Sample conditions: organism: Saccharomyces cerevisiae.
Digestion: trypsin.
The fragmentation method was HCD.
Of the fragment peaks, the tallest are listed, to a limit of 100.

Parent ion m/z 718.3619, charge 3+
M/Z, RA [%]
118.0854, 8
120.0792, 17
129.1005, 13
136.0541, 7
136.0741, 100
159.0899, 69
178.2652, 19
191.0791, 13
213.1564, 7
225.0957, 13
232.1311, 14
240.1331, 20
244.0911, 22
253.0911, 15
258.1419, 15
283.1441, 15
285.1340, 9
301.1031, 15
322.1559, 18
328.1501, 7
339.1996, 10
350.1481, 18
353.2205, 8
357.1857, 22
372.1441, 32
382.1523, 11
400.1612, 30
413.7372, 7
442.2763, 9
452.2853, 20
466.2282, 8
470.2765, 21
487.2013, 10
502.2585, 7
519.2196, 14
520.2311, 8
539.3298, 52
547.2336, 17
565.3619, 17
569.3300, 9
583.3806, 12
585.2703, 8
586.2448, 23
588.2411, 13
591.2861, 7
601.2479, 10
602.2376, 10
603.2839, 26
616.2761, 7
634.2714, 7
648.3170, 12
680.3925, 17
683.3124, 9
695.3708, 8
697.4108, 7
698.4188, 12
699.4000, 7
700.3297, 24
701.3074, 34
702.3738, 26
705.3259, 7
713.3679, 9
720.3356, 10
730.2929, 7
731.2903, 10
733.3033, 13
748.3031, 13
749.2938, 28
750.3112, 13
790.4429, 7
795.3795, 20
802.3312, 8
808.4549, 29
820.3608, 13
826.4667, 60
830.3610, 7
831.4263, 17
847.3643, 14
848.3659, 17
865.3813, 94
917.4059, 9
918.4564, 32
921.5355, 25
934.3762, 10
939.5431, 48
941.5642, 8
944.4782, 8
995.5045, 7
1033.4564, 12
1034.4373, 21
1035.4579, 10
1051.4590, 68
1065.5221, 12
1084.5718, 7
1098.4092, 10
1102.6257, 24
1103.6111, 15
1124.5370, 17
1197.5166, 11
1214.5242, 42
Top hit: EKVLLDQIYWFN(deam)HFSNV (confidence 98%)
Formula: C103H145N23O28
Precursor error: +0.4 ppm
Explained intensity: 54%
Backbone bonds with an ion: 11 of 16
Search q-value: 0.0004
Neutral mass: 2152.064 Da
Residues the ladder does not order: E1-K2, V3-L5, F11-N12, F14-S15
Assignments:
118.0854 y1
120.0792 imm(F)
136.0741 imm(Y)
159.0899 imm(W)
225.0957 internal N(deam)H-CO
232.1311 y2
240.1331 b2-H2O
244.0911 internal DQ
253.0911 internal N(deam)H
258.1419 b2
285.1340 internal HF
322.1559 internal YW-CO
339.1996 b3-H2O
350.1481 internal YW
400.1612 internal FN(deam)H
413.7372 b7^2
452.2853 b4-H2O
466.2282 y4
470.2765 b8^2
565.3619 b5-H2O
583.3806 b5
585.2703 y5-H2O
603.2839 y5
680.3925 b6-H2O
698.4188 b6
808.4549 b7-H2O
826.4667 b7
847.3643 y7-H2O
848.3659 y7-NH3
865.3813 y7
921.5355 b8-H2O
939.5431 b8
1033.4564 y8-H2O
1034.4373 y8-NH3
1051.4590 y8
1102.6257 b9
1197.5166 y9-NH3
1214.5242 y9